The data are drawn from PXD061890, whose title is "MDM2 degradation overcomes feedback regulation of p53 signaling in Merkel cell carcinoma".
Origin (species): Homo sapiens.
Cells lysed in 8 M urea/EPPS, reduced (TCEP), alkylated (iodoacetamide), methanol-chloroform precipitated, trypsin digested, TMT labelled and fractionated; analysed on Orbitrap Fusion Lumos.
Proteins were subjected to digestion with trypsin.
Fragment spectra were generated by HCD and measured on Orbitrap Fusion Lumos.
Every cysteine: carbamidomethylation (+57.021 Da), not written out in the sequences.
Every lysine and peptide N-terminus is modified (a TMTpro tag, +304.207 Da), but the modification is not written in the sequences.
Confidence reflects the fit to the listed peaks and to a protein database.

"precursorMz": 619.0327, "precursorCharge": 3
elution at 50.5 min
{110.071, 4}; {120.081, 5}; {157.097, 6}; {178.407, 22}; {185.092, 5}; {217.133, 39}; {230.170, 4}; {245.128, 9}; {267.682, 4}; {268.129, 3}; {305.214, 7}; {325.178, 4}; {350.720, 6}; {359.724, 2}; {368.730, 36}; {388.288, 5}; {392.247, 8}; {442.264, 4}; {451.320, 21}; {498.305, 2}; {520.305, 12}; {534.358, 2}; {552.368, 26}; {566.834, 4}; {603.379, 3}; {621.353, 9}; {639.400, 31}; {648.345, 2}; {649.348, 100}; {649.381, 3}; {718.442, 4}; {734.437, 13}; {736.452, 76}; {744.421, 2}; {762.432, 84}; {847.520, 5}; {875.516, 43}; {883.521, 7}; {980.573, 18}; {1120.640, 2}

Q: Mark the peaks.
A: 120.081 Imm-F; 157.097 PS-CO internal; 185.092 PS internal; 217.133 PF-CO internal; 245.128 PF internal; 267.682 y2-H2O^2+; 305.214 cleaved tag; 359.724 y4-H2O^2+; 368.730 y4^2+; 392.247 b1; 442.264 y5^2+; 451.320 y1; 520.305 b2; 534.358 y2-H2O; 552.368 y2; 621.353 a3; 639.400 y3; 649.348 b3; 718.442 y4-H2O; 734.437 a4; 736.452 y4; 744.421 b4-H2O; 762.432 b4; 847.520 a5; 875.516 b5; 883.521 y5; 980.573 y6

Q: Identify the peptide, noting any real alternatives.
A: SQEIIPFPSTK [99%]

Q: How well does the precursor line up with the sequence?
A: Calculated m/z: 619.0322; error: +0.8 ppm.

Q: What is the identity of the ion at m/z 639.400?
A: For m/z 639.400, the assignment is y3: the last 3 residues (STK), charge 1+.

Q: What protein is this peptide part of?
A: Tyrosyl-DNA phosphodiesterase 2 (TDP2, O95551), residues 193 to 203.

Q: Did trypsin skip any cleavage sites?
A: Zero missed sites.